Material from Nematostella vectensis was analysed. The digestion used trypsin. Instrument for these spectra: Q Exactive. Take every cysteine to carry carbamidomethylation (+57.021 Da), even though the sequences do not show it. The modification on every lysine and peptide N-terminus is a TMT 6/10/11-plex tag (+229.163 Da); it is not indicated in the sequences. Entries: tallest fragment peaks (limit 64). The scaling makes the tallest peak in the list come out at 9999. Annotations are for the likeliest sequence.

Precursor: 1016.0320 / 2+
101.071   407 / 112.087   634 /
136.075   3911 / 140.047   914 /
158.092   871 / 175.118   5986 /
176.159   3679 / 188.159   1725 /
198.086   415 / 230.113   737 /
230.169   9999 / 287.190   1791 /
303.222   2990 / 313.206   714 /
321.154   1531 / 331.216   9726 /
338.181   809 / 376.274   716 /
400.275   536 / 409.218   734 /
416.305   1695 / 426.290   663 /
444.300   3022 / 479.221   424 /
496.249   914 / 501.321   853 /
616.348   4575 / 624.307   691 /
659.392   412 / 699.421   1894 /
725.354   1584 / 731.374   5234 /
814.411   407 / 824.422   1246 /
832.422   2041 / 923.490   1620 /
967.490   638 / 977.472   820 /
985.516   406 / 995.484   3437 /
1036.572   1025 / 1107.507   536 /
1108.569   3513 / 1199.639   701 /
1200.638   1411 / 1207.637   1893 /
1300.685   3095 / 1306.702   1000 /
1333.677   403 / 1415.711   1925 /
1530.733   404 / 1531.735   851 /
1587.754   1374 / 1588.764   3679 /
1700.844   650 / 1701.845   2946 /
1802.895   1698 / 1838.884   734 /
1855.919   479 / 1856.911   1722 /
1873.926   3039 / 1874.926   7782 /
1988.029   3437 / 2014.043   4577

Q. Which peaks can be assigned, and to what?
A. immonium Q at 101.07; immonium R-NH3 at 112.09; immonium Y at 136.08; y(1)-NH3 at 158.09; y(1) at 175.12; internal-TQ at 230.11; tag ion at 230.17; a(1) at 303.22; y(2)-NH3 at 321.15; b(1) at 331.22; y(2) at 338.18; y(3) at 409.22; a(2) at 416.31; b(2)-H2O at 426.29; b(2) at 444.30; y(4)-NH3 at 479.22; y(4) at 496.25; b(3) at 501.32; b(4) at 616.35; y(5) at 624.31; y(6) at 725.35; b(5) at 731.37; b(6)-H2O at 814.41; y(7) at 824.42; b(6) at 832.42; y(8) at 923.49; a(7) at 967.49; b(7)-H2O at 977.47; b(7) at 995.48; y(9) at 1036.57; b(8) at 1108.57; y(10) at 1199.64; b(9) at 1207.64; y(11) at 1300.69; b(10) at 1306.70; y(12) at 1415.71; y(13) at 1530.73; y(14) at 1587.75; y(15) at 1700.84

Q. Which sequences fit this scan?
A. TIGDDTYIVVTQSAYR (0.99)

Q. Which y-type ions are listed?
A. y1, y2, y3, y4, y5, y6, y7, y8, y9, y10, y11, y12, y13, y14 and y15.

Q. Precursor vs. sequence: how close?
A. The calculated m/z equals 1016.0334; accordingly, the error equals -1.4 ppm.

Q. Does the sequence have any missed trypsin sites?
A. No, none.

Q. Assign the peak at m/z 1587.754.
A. The peak at m/z 1587.754 belongs to y(14), i.e. the last 14 residues (GDDTYIVVTQSAYR), charge 1+.